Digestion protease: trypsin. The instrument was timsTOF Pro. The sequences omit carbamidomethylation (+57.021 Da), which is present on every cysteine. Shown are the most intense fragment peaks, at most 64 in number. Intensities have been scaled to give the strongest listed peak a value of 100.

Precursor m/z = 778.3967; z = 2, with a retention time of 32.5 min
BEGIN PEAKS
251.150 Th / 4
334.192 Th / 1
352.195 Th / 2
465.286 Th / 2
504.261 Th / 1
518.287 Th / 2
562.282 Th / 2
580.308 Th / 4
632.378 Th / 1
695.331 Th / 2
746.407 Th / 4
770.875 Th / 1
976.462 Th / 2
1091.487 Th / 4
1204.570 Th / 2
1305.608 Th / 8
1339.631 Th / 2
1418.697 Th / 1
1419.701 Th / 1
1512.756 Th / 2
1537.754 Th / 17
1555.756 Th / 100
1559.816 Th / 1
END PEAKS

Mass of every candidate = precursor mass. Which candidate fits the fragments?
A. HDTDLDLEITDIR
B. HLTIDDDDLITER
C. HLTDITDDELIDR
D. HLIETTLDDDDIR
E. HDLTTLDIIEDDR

Choice B (HLTIDDDDLITER).

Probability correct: 0.90
Annotated peaks:
mz,ion
251.150,b2
334.192,b3-H2O
352.195,b3
465.286,b4
518.287,y4
580.308,b5
695.331,b6
746.407,y6
976.462,y8
1091.487,y9
1204.570,y10
1305.608,y11
1418.697,y12
1419.701,y12 iso1
1555.756,prec